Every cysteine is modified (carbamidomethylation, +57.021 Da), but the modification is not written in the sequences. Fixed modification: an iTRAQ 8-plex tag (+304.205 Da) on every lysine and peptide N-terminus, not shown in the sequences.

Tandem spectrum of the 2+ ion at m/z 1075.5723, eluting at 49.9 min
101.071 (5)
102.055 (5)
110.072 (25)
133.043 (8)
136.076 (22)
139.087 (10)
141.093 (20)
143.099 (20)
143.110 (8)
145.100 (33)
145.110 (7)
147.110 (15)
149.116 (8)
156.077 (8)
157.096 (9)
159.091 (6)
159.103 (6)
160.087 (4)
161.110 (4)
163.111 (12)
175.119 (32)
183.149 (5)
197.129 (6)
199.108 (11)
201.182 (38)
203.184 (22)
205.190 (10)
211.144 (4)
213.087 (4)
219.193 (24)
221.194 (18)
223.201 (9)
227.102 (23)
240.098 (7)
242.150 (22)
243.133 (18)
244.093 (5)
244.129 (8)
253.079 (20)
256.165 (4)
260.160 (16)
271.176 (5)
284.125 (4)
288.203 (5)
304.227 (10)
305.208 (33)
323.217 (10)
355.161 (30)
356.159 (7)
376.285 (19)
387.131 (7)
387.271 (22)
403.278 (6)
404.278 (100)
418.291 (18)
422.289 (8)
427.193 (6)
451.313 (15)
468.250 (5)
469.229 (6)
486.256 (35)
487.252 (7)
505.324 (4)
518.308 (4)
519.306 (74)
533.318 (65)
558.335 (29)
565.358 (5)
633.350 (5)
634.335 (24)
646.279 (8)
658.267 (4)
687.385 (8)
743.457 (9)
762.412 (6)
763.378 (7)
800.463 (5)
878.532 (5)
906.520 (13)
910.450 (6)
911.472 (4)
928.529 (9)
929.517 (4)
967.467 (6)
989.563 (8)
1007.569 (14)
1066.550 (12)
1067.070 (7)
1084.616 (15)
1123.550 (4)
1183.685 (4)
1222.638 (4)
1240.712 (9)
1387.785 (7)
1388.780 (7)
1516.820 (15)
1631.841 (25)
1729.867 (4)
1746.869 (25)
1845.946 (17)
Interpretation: VN[+0.9840]DEFGVGVQIEGNVLR (99%)
Modifications: deamidation on N2
Chemical formula: C87[13C]7H152N25[15N]O31
Calculated mass: 2149.1322 Da
Mass error: -1.0 ppm
Share of listed intensity explained: 38%
Backbone bonds with an ion: 15 of 16
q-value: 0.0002
Organism: Penaeus vannamei
Order not fixed by the main ion series: G13-N14
Fragment ions: 175.119 y1; 288.203 y2; 387.271 y3; 558.335 y5; 687.385 y6; 800.463 y7; 928.529 y8; 1084.616 y10; 1183.685 y11; 1240.712 y12; 1387.785 y13; 1516.820 y14; 1631.841 y15; 1746.869 y16; 404.278 b1; 519.306 b2; 634.335 b3; 763.378 b4; 910.450 b5; 967.467 b6; 1066.550 b7; 1123.550 b8; 1222.638 b9; 271.176 y2-NH3; 1729.867 y16-NH3; 1845.946 b15-NH3; 376.285 a1; 1067.070 p-NH3++; 256.165 int VGV; 101.071 immonium Q; 102.055 immonium E; 1388.780 y13 13C

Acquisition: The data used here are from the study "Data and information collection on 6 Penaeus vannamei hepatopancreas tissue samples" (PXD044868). Source species: Penaeus vannamei. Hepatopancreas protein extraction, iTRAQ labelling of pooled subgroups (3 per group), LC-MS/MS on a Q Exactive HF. Sample details: material: hepatopancreas; treatment: white spot syndrome virus infection; time: 12 h post infection. The enzyme used for digestion was trypsin. Mass spectrometer used: Q Exactive HF.